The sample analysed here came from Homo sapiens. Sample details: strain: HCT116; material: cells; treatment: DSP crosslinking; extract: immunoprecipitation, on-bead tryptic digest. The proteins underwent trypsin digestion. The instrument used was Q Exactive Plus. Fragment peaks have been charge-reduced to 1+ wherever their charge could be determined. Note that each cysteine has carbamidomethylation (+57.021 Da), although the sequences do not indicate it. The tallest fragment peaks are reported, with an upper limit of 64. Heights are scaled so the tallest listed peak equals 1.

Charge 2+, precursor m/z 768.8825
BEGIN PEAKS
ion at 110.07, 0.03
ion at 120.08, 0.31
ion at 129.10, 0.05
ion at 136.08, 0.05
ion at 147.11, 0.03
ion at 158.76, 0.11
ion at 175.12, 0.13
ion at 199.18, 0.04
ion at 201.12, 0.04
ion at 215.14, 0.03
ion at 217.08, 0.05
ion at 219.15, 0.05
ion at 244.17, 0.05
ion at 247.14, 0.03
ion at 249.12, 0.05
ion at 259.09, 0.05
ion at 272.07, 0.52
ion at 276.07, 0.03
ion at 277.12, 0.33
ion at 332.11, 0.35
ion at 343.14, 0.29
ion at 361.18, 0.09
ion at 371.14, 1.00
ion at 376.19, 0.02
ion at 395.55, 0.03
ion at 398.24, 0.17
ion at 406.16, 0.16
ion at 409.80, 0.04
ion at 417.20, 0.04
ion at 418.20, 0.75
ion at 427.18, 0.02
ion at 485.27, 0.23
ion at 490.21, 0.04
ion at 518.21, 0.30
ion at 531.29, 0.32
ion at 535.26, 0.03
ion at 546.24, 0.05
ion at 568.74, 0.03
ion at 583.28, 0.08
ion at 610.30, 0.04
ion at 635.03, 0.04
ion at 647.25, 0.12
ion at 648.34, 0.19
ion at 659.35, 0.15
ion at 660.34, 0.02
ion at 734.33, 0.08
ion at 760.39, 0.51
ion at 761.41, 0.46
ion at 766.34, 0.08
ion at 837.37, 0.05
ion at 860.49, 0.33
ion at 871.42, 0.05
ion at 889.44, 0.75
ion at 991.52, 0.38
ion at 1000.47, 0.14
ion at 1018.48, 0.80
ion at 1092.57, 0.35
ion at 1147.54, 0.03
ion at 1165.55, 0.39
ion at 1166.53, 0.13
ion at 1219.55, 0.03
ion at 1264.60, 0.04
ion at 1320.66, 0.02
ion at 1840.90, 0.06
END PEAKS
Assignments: 889.44 b8, 761.41 y7, 991.52 y9, 1092.57 y10, 332.11 b3, 860.49 y8, 485.27 y5, 648.34 y6, 398.24 y4, 129.10 y1-H2O, 871.42 b8-H2O, 136.08 imm Y, 546.24 b5, 217.08 b2, 244.17 y2, 147.11 y1, 427.18 b4-H2O
Peptide call: TDDLTMVLYSPGPK, 99%
Chemical formula: C68H109N15O23S
Calculated mass: 1535.7541 Da
Backbone bonds with an ion: 11 of 13
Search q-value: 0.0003
Measured neutral mass: 1535.750 Da
Order not fixed by the main ion series: T1-D2, P11-G12